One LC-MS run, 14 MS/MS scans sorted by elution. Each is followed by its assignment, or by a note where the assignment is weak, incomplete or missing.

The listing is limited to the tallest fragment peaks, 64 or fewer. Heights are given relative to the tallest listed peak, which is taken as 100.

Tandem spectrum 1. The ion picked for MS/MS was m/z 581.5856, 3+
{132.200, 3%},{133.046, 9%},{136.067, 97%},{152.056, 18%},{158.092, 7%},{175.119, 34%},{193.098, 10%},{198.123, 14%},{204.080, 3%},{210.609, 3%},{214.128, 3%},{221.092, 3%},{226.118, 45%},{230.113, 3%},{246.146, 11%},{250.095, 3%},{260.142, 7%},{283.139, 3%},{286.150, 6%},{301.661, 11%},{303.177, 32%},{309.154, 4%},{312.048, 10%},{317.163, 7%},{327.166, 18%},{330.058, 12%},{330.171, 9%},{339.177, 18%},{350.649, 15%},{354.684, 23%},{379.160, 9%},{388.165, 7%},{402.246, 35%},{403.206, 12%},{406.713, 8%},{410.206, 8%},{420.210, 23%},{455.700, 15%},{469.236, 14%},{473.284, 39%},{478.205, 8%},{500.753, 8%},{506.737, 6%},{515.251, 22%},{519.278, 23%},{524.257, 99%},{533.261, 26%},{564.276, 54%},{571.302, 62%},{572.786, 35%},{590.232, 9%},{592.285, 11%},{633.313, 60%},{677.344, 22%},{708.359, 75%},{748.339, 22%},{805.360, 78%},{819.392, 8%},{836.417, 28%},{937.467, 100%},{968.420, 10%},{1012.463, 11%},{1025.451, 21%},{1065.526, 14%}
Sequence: GRHS(+79.97)VTGYGDC(+57.02)AVGAR
ID confidence: 99%
Chemical formula: C67H108N25O26PS
Monoisotopic mass: 1741.7356 Da
Share of listed intensity explained: 35%
Bonds covered: 10 of 15
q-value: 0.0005
Specificity: one end was not made by the enzyme
Peak assignments:
- 158.09: y1-NH3
- 175.12: y1
- 210.61: b4-H3PO4 2+
- 214.13: b2
- 260.14: b5-H3PO4 2+
- 286.15: y3-NH3
- 303.18: y3
- 317.16: y6 2+
- 339.18: b7-H3PO4 2+
- 350.65: b6-H2O 2+
- 379.16: b7-H2O 2+
- 388.17: b7 2+
- 402.25: y4
- 420.21: b4-H3PO4
- 473.28: y5
- 506.74: b10-H3PO4 2+
- 519.28: b5-H3PO4
- 633.31: y6
- 677.34: b7-H3PO4
- 748.34: y7
- 805.36: y8
- 968.42: y9
- 1012.46: b10-H3PO4
- 1025.45: y10

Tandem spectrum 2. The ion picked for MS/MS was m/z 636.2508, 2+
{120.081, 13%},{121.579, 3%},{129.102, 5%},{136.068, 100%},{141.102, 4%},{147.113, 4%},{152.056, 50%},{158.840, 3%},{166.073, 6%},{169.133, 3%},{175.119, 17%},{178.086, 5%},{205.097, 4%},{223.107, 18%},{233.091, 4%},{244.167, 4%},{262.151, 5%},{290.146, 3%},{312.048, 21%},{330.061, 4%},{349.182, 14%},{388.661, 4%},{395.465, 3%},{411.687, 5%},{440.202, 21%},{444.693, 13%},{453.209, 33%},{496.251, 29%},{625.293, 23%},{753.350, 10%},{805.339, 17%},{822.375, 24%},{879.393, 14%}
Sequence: YSTS(+79.97)QEFSSR
ID confidence: 90%
Next best: YS(+79.97)TSQEFSSR (confidence 10%)
Too few site-determining ions to place the modification firmly.
Chemical formula: C50H75N14O23P
Monoisotopic mass: 1270.4867 Da
Share of listed intensity explained: 33%
Bonds covered: 6 of 9
Specificity: one end was not made by the enzyme
Peak assignments (top candidate):
- 120.08: Imm-F
- 175.12: y1
- 223.11: a2
- 233.09: b2-H2O
- 262.15: y2
- 349.18: y3
- 411.69: y7-H3PO4 2+
- 496.25: y4
- 625.29: y5
- 753.35: y6
- 822.38: y7-H3PO4

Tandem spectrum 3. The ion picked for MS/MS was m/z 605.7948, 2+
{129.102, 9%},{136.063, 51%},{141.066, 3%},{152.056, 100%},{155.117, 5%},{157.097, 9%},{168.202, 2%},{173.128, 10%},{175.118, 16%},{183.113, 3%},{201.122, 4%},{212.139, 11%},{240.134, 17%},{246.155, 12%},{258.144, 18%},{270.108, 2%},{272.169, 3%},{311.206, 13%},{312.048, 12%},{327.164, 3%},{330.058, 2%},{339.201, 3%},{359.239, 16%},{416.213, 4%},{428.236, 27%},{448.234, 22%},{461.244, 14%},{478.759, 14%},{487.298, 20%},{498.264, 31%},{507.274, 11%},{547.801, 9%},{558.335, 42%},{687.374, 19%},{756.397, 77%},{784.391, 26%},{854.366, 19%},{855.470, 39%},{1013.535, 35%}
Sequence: VGTVS(+79.97)EAQLAR
ID confidence: 99%
Chemical formula: C47H84N15O20P
Monoisotopic mass: 1209.5755 Da
Share of listed intensity explained: 57%
Bonds covered: 9 of 10
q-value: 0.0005
Specificity: one end was not made by the enzyme
Peak assignments:
- 129.10: a2
- 157.10: b2
- 173.13: internal TV-CO
- 175.12: y1
- 183.11: internal TV-H2O
- 201.12: internal TV
- 240.13: b3-H2O
- 246.16: y2
- 258.14: b3
- 339.20: b4-H2O
- 359.24: y3
- 428.24: y8-H3PO4 2+
- 478.76: y9-H3PO4 2+
- 487.30: y4
- 507.27: y10-H3PO4 2+
- 558.34: y5
- 687.37: y6
- 756.40: y7-H3PO4
- 854.37: y7
- 855.47: y8-H3PO4
- 1013.54: y10-H3PO4

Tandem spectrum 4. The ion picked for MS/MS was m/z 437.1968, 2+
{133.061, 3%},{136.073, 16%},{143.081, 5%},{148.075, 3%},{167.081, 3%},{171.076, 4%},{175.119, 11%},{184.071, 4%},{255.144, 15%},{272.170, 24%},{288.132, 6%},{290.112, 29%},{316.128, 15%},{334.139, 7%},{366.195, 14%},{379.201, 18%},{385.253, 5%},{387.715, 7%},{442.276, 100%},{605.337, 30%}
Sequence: S(+79.97)TYGIPR
ID confidence: 65%
Next best: ST(+79.97)YGIPR (confidence 35%)
Too few site-determining ions to place the modification firmly.
Peak assignments (top candidate):
- 136.07: Imm-Y
- 171.08: b2-H3PO4
- 175.12: y1
- 255.14: y2-NH3
- 272.17: y2
- 334.14: b3-H3PO4
- 385.25: y3
- 442.28: y4
- 605.34: y5

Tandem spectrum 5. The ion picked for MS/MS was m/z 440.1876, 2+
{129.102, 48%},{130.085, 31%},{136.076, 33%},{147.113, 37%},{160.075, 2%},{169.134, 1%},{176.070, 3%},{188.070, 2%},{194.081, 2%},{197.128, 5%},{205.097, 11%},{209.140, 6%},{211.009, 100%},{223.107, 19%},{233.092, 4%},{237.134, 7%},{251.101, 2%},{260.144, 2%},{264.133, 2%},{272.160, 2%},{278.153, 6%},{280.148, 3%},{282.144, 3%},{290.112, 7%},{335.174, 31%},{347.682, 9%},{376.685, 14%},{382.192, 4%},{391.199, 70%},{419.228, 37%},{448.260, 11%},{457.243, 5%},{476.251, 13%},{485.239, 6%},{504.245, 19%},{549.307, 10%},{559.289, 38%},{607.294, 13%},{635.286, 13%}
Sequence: S(+79.97)YTLGMK
ID confidence: 95%
Chemical formula: C35H59N8O14PS
Monoisotopic mass: 878.3609 Da
Share of listed intensity explained: 52%
Bonds covered: 5 of 6
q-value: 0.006
Specificity: one end was not made by the enzyme
Peak assignments:
- 129.10: y1-H2O
- 130.09: y1-NH3
- 136.08: Imm-Y
- 147.11: y1
- 233.09: b2-H3PO4
- 260.14: y2-H2O
- 272.16: internal TLG
- 278.15: y2
- 335.17: y3
- 347.68: y6-H2O 2+
- 391.20: precursor-H3PO4 2+
- 448.26: y4
- 504.25: b5-H3PO4
- 549.31: y5
- 635.29: b6-H3PO4

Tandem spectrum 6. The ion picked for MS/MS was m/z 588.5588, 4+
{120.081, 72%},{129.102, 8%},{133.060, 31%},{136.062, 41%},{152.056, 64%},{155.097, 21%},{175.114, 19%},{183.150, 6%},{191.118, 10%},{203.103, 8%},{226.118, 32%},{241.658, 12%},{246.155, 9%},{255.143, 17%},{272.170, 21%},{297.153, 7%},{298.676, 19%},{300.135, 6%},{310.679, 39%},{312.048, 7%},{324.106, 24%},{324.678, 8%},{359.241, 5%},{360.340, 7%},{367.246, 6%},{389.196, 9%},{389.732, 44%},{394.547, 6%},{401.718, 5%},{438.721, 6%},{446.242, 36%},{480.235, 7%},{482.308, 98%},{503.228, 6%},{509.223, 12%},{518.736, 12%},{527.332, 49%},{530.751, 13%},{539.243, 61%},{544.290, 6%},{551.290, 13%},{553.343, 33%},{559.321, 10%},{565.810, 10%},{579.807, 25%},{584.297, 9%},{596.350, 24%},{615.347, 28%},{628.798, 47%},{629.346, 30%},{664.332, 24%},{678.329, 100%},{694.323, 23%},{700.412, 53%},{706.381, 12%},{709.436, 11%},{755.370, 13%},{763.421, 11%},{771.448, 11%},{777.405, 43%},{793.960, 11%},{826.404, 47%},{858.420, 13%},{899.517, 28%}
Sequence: RS(+79.97)PQPARPGSAAVPGAAFAPIPR
ID confidence: 98%
Chemical formula: C101H164N33O30P
Monoisotopic mass: 2350.2059 Da
Share of listed intensity explained: 47%
Bonds covered: 10 of 22
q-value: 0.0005
Specificity: one end was not made by the enzyme
Peak assignments:
- 120.08: Imm-F
- 226.12: internal PQ
- 241.66: y4 2+
- 255.14: y2-NH3
- 272.17: y2
- 297.15: internal QPA
- 324.11: b2
- 367.25: y3-H2O
- 482.31: y4
- 544.29: b11-H3PO4 2+
- 553.34: y5
- 579.81: b12-H3PO4 2+
- 584.30: precursor-NH3 4+
- 628.80: b12 2+
- 629.35: b13-H3PO4 2+
- 678.33: b13 2+
- 700.41: y6
- 706.38: b15-H3PO4 2+
- 755.37: b15 2+
- 771.45: y7
- 826.40: b17 2+
- 899.52: y9

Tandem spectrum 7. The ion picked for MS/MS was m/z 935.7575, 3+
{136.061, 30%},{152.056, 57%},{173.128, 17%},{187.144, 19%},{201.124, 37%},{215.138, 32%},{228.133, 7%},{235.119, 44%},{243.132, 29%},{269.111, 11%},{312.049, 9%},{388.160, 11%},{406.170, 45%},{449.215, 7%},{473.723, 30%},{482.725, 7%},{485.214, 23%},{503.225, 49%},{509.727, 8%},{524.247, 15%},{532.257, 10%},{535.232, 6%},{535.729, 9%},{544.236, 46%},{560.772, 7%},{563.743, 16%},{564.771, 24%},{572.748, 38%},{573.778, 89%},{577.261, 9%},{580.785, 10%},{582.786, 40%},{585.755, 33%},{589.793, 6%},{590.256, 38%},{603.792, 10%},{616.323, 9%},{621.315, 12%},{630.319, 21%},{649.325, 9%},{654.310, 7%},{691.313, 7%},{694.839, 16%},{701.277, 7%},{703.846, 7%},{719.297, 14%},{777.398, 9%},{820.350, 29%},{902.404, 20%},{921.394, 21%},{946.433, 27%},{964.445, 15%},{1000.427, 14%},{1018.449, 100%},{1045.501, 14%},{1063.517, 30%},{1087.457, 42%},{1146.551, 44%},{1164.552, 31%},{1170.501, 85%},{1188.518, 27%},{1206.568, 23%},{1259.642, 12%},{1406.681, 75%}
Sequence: VTPDHVQNTATLEITS(+79.97)PTTESPHSY
ID confidence: 98%
Chemical formula: C117H182N31O47P
Monoisotopic mass: 2804.2542 Da
Share of listed intensity explained: 68%
Bonds covered: 14 of 24
Specificity: one end was not made by the enzyme
Peak assignments:
- 173.13: a2
- 187.14: internal TL-CO
- 201.12: b2
- 215.14: internal TL
- 228.13: internal VQ
- 235.12: internal PH
- 243.13: internal LE
- 269.11: y2
- 388.16: y3-H2O
- 406.17: y3
- 449.22: internal PDHV
- 485.21: y4-H2O
- 503.23: y4
- 509.73: y9 2+
- 532.26: b10 2+
- 544.24: y10-H3PO4 2+
- 573.78: b11-H2O 2+
- 582.79: b11 2+
- 590.26: y5
- 630.32: b12-H2O 2+
- 649.33: b6
- 691.31: internal PDHVQN
- 694.84: b13-H2O 2+
- 701.28: y6-H2O
- 703.85: b13 2+
- 719.30: y6
- 777.40: b7
- 820.35: y7
- 921.39: y8
- 1000.43: y9-H2O
- 1018.45: y9
- 1045.50: b10-H2O
- 1063.52: b10
- 1087.46: y10-H3PO4
- 1146.55: b11-H2O
- 1164.55: b11
- 1188.52: y11-H3PO4
- 1259.64: b12-H2O
- 1406.68: b13

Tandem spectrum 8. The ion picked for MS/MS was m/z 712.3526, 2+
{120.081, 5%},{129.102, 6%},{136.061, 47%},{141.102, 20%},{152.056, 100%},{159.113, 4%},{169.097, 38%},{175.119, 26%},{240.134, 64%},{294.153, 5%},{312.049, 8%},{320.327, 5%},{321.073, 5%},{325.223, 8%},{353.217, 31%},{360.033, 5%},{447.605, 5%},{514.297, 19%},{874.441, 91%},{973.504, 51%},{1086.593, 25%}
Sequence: PAALVYS(+79.97)QPEIR
ID confidence: 90%
Chemical formula: C61H99N16O21P
Monoisotopic mass: 1422.6908 Da
Share of listed intensity explained: 66%
Bonds covered: 5 of 11
Peak assignments:
- 141.10: a2
- 169.10: b2
- 175.12: y1
- 240.13: b3
- 325.22: a4
- 353.22: b4
- 514.30: y4
- 874.44: y7-H3PO4
- 973.50: y8-H3PO4
- 1086.59: y9-H3PO4

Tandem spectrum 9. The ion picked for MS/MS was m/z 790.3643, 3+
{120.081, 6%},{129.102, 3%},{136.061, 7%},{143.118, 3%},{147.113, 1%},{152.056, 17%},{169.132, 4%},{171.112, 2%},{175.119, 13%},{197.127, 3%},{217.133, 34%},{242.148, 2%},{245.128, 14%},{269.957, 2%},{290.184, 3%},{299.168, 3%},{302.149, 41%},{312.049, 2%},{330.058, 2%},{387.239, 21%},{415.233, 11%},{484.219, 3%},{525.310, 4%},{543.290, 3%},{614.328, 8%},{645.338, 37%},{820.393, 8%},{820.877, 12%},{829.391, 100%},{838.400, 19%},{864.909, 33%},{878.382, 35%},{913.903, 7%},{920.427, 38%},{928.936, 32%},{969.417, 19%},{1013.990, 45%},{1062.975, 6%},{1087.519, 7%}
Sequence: PFGIQAPGGTSQMERS(+79.97)PMLER
ID confidence: 75%
Next best: PFGIQAPGGTS(+79.97)QMERSPMLER (confidence 10%)
Too few site-determining ions to place the modification firmly.
Peak assignments (top candidate):
- 120.08: Imm-F
- 143.12: internal GI-CO
- 171.11: internal GI
- 175.12: y1
- 217.13: a2
- 242.15: internal IQ
- 245.13: b2
- 299.17: internal GIQ
- 302.15: b3
- 387.24: a4
- 415.23: b4
- 543.29: b5
- 614.33: b6
- 645.34: y5
- 829.39: y15-H3PO4 2+
- 864.91: y16-H3PO4 2+
- 878.38: y15 2+
- 913.90: y16 2+
- 928.94: y17-H3PO4 2+
- 969.42: y17-NH3 2+
- 1013.99: y19-H3PO4 2+
- 1062.98: y19 2+
- 1087.52: y20-H3PO4 2+

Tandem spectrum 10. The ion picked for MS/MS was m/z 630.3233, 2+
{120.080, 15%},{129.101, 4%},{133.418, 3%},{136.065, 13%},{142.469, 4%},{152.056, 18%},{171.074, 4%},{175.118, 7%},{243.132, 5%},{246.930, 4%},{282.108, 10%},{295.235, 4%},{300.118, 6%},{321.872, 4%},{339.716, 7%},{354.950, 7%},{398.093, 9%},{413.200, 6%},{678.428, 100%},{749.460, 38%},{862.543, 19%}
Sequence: S(+79.97)TELAPPLPVR
ID confidence: 60%
Next best: ST(+79.97)ELAPPLPVR (confidence 35%)
Too few site-determining ions to place the modification firmly.
Peak assignments (top candidate):
- 171.07: b2-H3PO4
- 175.12: y1
- 243.13: internal EL
- 300.12: b3-H3PO4
- 339.72: y6 2+
- 398.09: b3
- 413.20: b4-H3PO4
- 678.43: y6
- 749.46: y7
- 862.54: y8

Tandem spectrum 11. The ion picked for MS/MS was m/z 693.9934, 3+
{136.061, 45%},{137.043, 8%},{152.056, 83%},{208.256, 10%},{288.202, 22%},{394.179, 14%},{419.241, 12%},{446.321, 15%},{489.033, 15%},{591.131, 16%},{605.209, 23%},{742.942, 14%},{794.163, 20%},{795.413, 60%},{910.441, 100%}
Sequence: S(+79.97)HSVGGPLQNIDFTQRPF
ID confidence: 40%
Next best: SHS(+79.97)VGGPLQNIDFTQRPF (confidence 15%)
Too few site-determining ions to place the modification firmly.
Peak assignments (top candidate):
- 419.24: y3
- 605.21: b6
- 795.41: y6
- 910.44: y7

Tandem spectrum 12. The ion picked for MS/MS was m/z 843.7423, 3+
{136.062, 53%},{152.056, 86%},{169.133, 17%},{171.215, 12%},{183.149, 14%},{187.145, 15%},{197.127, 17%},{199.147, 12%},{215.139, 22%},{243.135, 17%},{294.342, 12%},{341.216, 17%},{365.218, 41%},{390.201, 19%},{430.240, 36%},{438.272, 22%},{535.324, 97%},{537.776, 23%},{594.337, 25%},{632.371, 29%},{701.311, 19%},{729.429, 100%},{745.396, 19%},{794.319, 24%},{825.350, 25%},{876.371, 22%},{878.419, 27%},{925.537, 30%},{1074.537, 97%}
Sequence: TLSS(+79.97)PSLQTDGIAAT(+79.97)PVPPPPPPK selected as M+1
ID confidence: 45%
Next best: TLSSPS(+79.97)LQTDGIAAT(+79.97)PVPPPPPPK selected as M+1 (confidence 15%); TLS(+79.97)SPSLQTDGIAAT(+79.97)PVPPPPPPK selected as M+1 (confidence 10%)
Too few site-determining ions to place the modification firmly.
Peak assignments (top candidate):
- 187.15: a2
- 197.13: b2-H2O
- 215.14: b2
- 341.22: y3
- 365.22: y7 2+
- 438.27: y4
- 535.32: y5
- 632.37: y6
- 729.43: y7
- 925.54: y9

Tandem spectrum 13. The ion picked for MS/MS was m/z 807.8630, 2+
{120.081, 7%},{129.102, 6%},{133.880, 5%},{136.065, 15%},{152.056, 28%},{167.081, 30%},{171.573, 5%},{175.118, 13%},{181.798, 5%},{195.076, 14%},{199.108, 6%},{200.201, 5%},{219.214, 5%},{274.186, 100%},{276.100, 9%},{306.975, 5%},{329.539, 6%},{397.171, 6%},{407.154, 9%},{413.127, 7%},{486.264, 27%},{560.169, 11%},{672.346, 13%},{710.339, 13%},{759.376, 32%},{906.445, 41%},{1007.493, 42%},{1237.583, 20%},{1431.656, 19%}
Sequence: LS(+79.97)PTETFSWPDVR
ID confidence: 99%
Chemical formula: C70H104N17O25P
Monoisotopic mass: 1613.7127 Da
Share of listed intensity explained: 60%
Bonds covered: 8 of 12
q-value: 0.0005
Specificity: one end was not made by the enzyme
Peak assignments:
- 120.08: Imm-F
- 175.12: y1
- 199.11: internal PT
- 274.19: y2
- 486.26: y4
- 672.35: y5
- 759.38: y6
- 906.45: y7
- 1007.49: y8
- 1237.58: y10

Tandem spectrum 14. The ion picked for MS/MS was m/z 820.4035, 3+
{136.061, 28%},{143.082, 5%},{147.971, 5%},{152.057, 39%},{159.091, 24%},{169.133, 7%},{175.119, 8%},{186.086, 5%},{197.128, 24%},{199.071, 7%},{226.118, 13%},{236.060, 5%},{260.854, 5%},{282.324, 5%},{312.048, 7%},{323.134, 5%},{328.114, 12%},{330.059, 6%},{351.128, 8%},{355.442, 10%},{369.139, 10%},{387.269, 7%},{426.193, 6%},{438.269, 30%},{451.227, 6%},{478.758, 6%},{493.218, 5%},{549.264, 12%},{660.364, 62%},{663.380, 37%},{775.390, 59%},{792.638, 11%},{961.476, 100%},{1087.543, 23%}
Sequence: PVLQPQPGS(+79.97)LNSSIWDGSEVLR
ID confidence: 35%
Next best: PVLQPQPGSLNS(+79.97)SIWDGSEVLR (confidence 30%); PVLQPQPGSLNSS(+79.97)IWDGSEVLR (confidence 25%)
Too few site-determining ions to place the modification firmly.
Peak assignments (top candidate):
- 159.09: Imm-W
- 169.13: a2
- 175.12: y1
- 197.13: b2
- 226.12: internal QP
- 387.27: y3
- 438.27: b4
- 451.23: internal QPQP
- 660.36: y6
- 663.38: b6
- 775.39: y7
- 961.48: y8

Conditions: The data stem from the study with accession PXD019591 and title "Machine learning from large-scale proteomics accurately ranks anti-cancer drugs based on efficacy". The sample analysed here came from Homo sapiens. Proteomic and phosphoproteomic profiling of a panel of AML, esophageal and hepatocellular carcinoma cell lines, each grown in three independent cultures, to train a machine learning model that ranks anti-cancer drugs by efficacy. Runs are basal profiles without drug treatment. The sample: material: cancer cell line. The digestion used trypsin. Spectra from Q Exactive Plus.